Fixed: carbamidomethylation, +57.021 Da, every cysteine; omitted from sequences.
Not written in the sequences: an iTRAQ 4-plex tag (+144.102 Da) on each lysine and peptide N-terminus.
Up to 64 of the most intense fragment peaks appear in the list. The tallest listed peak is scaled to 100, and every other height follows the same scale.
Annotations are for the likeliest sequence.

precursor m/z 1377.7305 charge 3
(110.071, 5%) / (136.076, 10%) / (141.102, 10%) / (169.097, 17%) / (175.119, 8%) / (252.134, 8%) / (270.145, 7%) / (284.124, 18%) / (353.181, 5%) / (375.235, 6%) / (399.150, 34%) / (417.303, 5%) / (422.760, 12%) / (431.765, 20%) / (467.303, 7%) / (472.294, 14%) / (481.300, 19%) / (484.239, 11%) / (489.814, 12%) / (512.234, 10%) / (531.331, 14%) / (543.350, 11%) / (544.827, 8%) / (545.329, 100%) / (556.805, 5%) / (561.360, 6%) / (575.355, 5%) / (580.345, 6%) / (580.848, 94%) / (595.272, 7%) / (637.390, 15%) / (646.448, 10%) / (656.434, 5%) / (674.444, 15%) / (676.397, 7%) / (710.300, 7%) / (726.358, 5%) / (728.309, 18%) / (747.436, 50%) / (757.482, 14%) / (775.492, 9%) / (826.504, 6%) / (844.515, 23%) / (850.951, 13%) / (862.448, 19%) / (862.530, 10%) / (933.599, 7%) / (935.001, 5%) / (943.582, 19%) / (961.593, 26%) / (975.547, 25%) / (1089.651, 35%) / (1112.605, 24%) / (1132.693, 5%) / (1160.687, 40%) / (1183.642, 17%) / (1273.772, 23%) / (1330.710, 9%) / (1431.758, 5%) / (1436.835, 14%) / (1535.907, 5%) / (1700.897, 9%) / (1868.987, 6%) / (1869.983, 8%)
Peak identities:
| m/z | ion |
|---|---|
| 110.07 | imm(H) |
| 136.08 | imm(Y) |
| 141.10 | int. PA-CO |
| 169.10 | int. PA |
| 175.12 | y1 |
| 252.13 | int. PAT-H2O |
| 270.15 | int. PAT |
| 284.12 | int. PAD |
| 375.24 | y3 |
| 399.15 | int. PADD |
| 417.30 | b1 |
| 422.76 | b6-H2O^2+ |
| 431.77 | b6^2+ |
| 472.29 | b7-H2O^2+ |
| 481.30 | b7^2+ |
| 512.23 | int. PADDL |
| 543.35 | b3-H2O |
| 545.33 | b8^2+ |
| 556.81 | y10^2+ |
| 561.36 | b3 |
| 575.36 | y5 |
| 580.85 | b9^2+ |
| 637.39 | b10^2+ |
| 646.45 | a4 |
| 656.43 | b4-H2O |
| 674.44 | b4 |
| 676.40 | y6 |
| 747.44 | y7 |
| 757.48 | b5-H2O |
| 775.49 | b5 |
| 844.52 | b6-H2O |
| 850.95 | y16^2+ |
| 862.53 | b6 |
| 933.60 | a7 |
| 935.00 | y18^2+ |
| 943.58 | b7-H2O |
| 961.59 | b7 |
| 975.55 | y9 |
| 1089.65 | b8 |
| 1112.61 | y10 |
| 1132.69 | a9 |
| 1160.69 | b9 |
| 1183.64 | y11 |
| 1273.77 | b10 |
| 1330.71 | y12 |
| 1431.76 | y13 |
| 1436.84 | b11 |
| 1535.91 | b12 |
| 1700.90 | y16 |
| 1868.99 | y18 |
| 1869.98 | b34-H2O^2+ |
Possible sequences: {"KGSITSVQAIYVPADDLTDPAPATTFAHLDATTVLSR": "very high"}
Mods: only the fixed ones
Formula: C178[13C]6H296N46[15N]2O59
Calculated monoisotopic mass: 4130.1779 Da
Intensity explained: 87%
Cleavages seen: 23 of 36
Precursor neutral mass: 4130.170 Da
Residues the ladder does not order: G2-S3, P13-D19, P20-A21, P22-T24, L29-D30, T33-V34, L35-S36

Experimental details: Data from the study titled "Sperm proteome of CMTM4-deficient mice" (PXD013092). Sampled organism(s): Mus musculus. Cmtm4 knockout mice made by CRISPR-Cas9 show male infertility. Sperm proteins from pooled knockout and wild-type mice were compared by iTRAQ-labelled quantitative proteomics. Recorded for this sample: material: sperm; itraq mix: Cmtm4 knockout and wild type. Peptides were produced with trypsin as the protease. Data acquired on Q Exactive.